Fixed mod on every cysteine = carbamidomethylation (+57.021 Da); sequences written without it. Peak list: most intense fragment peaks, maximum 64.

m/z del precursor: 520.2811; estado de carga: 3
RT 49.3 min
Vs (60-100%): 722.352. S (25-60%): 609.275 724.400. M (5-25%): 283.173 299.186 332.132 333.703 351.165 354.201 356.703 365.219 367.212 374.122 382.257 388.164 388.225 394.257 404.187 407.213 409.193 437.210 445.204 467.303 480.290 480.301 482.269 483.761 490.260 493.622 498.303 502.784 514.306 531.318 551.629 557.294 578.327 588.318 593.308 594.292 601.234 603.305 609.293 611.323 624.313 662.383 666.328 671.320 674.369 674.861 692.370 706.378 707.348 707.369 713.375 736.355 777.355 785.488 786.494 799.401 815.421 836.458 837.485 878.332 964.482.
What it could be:
- QKQIPEILAEMMK [very high, 99%]
Formula: C68H119N17O20S2; Calculated monoisotopic mass: 1557.8259 Da; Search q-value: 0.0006; Neutral mass: 1557.821 Da
Annotated peaks: 409.193 (y_3), 609.275 (y_5), 722.352 (y_6), 964.482 (y_8), 498.303 (b_4), 724.400 (b_6), 837.485 (b_7), 367.212 (b_3-H2O), 480.290 (b_4-H2O), 578.327 (b_5-NH3), 706.378 (b_6-H2O), 707.369 (b_6-NH3), 502.784 (b_9-NH3^2+)

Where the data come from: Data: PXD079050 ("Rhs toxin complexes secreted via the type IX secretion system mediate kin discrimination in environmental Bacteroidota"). Sampled organism(s): Chryseobacterium nematophagum. Sample details: material: culture supernatant (secreted proteins); time: overnight culture; extract: TCA precipitation. The proteins were cleaved with trypsin. Acquisition instrument: timsTOF HT.